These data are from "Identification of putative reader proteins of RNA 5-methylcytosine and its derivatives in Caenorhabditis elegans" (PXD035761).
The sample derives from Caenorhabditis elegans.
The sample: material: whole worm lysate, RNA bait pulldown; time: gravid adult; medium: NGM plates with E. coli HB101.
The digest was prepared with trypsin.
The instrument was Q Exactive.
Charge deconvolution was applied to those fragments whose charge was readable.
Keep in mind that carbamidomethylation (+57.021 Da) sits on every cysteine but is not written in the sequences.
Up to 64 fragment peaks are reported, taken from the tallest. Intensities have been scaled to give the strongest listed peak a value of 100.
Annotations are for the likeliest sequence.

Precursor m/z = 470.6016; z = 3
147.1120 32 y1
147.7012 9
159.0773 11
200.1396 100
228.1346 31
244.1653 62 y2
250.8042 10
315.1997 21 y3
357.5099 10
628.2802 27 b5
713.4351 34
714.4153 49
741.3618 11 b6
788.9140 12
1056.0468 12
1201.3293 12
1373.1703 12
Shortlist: {"YQHAQLVAAIAPK": "90%"}
Formula: C65H104N18O17
Precursor mass error: +0.2 ppm
Intensity explained: 34%
Backbone bonds with an ion: 5 of 12
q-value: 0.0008
Source protein: CCR4-NOT transcription complex subunit let-711 (let-711, Q20937)
Residues: 716-728
Measured neutral mass: 1408.783 Da